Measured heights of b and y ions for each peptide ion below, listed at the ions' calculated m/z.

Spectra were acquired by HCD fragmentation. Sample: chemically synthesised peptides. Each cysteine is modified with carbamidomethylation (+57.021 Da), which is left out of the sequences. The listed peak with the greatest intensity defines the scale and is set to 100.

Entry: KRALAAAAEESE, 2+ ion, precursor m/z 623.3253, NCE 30
1. 148.060 <45> (y1)
2. 235.092 <100> (y2)
3. 364.135 <9> (y3)
4. 377.240 <20> (b8^2)
5. 441.761 <47> (b9^2)
6. 506.283 <93> (b10^2)
7. 540.362 <13> (b5)
8. 549.799 <63> (b11^2)
9. 611.399 <21> (b6)
10. 682.436 <38> (b7)
11. 753.473 <48> (b8)
12. 882.516 <85> (b9)
13. 1011.558 <77> (b10)
14. 1098.590 <11> (b11)

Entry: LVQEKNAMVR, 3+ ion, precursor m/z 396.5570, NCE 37
1. 175.119 <89> (y1)
2. 203.118 <7> (y3^2)
3. 213.160 <8> (b2)
4. 274.187 <28> (y2)
5. 359.705 <7> (y6^2)
6. 405.228 <35> (y3)
7. 476.265 <72> (y4)
8. 590.308 <100> (y5)
9. 718.403 <52> (y6)
10. 847.445 <40> (y7)
11. 975.504 <3> (y8)

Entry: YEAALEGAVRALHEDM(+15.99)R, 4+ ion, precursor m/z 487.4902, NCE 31
1. 293.113 <51> (b2)
2. 322.154 <37> (y2)
3. 352.145 <5> (y5^2)
4. 364.150 <9> (b3)
5. 424.216 <4> (y11^3)
6. 435.187 <1> (b4)
7. 437.181 <4> (y3)
8. 467.230 <5> (y12^3)
9. 504.924 <19> (y13^3)
10. 522.256 <1> (y8^2)
11. 528.603 <14> (y14^3)
12. 552.283 <16> (y15^3)
13. 566.224 <5> (y4)
14. 571.790 <5> (y9^2)
15. 595.297 <3> (y16^3)
16. 607.309 <8> (y10^2)
17. 635.820 <100> (y11^2)
18. 700.341 <99> (y12^2)
19. 703.283 <5> (y5)
20. 756.883 <47> (y13^2)
21. 792.402 <18> (y14^2)
22. 827.920 <3> (y15^2)
23. 887.404 <1> (y7)

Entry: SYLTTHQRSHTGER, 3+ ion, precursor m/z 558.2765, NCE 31
1. 175.119 <5> (y1)
2. 251.103 <29> (b2)
3. 364.187 <5> (b3)
4. 421.715 <2> (y7^2)
5. 462.231 <2> (y4)
6. 485.744 <8> (y8^2)
7. 554.274 <17> (y9^2)
8. 604.798 <29> (y10^2)
9. 655.321 <80> (y11^2)
10. 656.823 <3> (b11^2)
11. 686.322 <3> (y6)
12. 703.341 <12> (b6)
13. 711.863 <100> (y12^2)
14. 793.395 <5> (y13^2)